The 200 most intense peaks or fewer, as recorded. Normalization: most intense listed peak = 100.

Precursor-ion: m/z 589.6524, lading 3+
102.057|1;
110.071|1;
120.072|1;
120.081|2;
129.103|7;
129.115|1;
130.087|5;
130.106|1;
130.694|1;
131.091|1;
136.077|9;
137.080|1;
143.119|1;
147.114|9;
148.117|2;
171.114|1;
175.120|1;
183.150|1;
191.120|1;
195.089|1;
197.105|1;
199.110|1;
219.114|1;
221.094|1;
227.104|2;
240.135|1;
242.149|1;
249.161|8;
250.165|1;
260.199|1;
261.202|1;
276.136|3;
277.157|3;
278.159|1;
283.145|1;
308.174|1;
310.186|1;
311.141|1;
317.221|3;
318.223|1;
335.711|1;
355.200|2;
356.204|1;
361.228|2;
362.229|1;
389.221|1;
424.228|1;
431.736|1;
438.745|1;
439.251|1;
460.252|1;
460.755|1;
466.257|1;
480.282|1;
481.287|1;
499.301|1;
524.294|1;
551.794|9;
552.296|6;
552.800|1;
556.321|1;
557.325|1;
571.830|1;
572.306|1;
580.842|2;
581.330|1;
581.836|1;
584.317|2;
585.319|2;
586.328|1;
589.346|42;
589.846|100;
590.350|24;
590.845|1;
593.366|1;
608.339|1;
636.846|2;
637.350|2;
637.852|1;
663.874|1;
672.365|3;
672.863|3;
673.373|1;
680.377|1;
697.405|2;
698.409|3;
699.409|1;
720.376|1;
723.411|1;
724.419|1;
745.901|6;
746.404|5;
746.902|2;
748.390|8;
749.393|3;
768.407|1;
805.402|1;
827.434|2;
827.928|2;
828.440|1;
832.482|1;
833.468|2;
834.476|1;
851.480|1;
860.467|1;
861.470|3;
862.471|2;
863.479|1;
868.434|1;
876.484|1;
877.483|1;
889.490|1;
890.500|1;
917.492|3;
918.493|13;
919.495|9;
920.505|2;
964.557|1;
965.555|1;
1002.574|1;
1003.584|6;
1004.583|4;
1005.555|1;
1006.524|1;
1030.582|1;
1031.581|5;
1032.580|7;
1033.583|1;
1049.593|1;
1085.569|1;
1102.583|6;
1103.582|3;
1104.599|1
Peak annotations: imm(E) at 102.06, imm(H) at 110.07, imm(F) at 120.08, imm(R) at 129.12, imm(Y) at 136.08, imm(Y) isotope at 137.08, y1 at 175.12, internal AGL at 242.15, a2 at 249.16, a2 isotope at 250.17, internal FAG at 276.14, b2 at 277.16, b2 isotope at 278.16, internal PEK at 355.20, internal PEK isotope at 356.20, internal FAGL at 389.22, b3 at 424.23, y8 2+ at 438.75, y8 2+ isotope at 439.25, y4 at 466.26, y10 2+ at 551.79, y10 2+ isotope at 552.30, y10 2+ 2nd isotope at 552.80, y11 2+ at 608.34, y12 2+ at 636.85, y12 2+ isotope at 637.35, y12 2+ 2nd isotope at 637.85, y13 2+ at 672.37, y13 2+ isotope at 672.86, y14 2+ at 745.90, y14 2+ isotope at 746.40, y14 2+ 2nd isotope at 746.90, y7 at 748.39, y7 isotope at 749.39, y15 2+ at 827.43, y8 at 876.48, y8 isotope at 877.48, y10-NH3 at 1085.57, y10 at 1102.58, y10 isotope at 1103.58
Call: IYFAGLPEKPANGPHR, probability 0.99
Modified residues: none
Chemical formula: C82H123N23O21
Calculated mass: 1765.9264 Da
Precursor mass error: +5.1 ppm
Backbone bonds with an ion: 10 of 15
Stretches of unproven order: P7-E8, P10-N12, G13-H15
Probably co-isolated: GRLQELYGIK, charge 2, m/z 588.85; its peaks: y1 at 147.11, y2 at 260.20, y3 at 317.22, y4 at 480.28, b5 at 584.32, y5 at 593.37, b6 at 697.41, b7 at 860.47, b8 at 917.49

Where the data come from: Recorded for this sample: material: cells; genotype: wild type; treatment: electron donor: ethanol; dose: 20 mM; medium: sulfate basal medium with cobalt and vitamin B12; time: mid-exponential phase. Protease for the digest: trypsin. Fragmentation was carried out by HCD, with Orbitrap Exploris 480 as the instrument.